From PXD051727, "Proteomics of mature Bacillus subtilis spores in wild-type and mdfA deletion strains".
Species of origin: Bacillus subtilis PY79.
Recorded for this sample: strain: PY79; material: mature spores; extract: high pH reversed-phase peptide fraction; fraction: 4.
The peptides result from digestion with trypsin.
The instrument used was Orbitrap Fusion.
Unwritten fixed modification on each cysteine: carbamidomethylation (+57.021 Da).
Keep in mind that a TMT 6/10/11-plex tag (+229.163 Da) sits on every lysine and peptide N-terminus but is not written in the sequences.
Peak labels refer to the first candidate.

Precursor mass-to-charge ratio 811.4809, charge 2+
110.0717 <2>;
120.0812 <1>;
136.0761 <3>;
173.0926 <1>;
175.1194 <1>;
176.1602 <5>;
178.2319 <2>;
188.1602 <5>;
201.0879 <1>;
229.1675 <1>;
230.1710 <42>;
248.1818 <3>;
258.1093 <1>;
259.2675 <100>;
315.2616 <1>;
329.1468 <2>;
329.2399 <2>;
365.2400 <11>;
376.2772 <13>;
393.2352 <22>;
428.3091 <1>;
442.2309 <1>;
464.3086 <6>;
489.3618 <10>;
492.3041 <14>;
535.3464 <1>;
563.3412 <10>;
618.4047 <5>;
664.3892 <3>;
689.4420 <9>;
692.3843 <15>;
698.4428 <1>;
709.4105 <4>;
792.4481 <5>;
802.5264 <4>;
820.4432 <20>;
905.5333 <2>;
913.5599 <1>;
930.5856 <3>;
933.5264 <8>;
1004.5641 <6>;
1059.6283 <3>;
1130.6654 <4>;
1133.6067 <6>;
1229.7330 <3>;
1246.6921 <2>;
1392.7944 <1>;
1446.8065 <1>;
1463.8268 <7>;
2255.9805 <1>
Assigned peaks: 376.28 y1 +K, 489.36 y2 +L, 618.40 y3 +E, 689.44 y4 +A, 802.53 y5 +I, 930.59 y6 +Q, 1059.63 y7 +E, 1130.67 y8 +A, 1229.73 y9 +V, 393.24 b1 +Y, 492.30 b2 +V, 563.34 b3 +A, 692.38 b4 +E, 820.44 b5 +Q, 933.53 b6 +I, 1004.56 b7 +A, 1133.61 b8 +E, 1246.69 b9 +L, 913.56 y6-NH3, 365.24 a1, 464.31 a2, 535.35 a3, 664.39 a4, 792.45 a5, 905.53 a6, 173.09 int(AE-CO), 201.09 int(AE), 258.11 int(EQ), 329.15 int(AEQ), 442.23 int(AEQI), 136.08 imm(Y), 230.17 tag ion
Likeliest peptide: YVAEQIAELK - 0.99
Modifications: only the fixed ones | Chemical formula: C69[13C]8H126N14[15N]2O21 | Theoretical neutral mass: 1620.9493 Da | Precursor mass error: -1.2 ppm | From protein: Uncharacterized metal-dependent hydrolase YabD (yabD, P37545) | Position in protein: 224-233 | Organism: Bacillus subtilis | Neutral mass: 1620.947 Da | Order taken from the database: none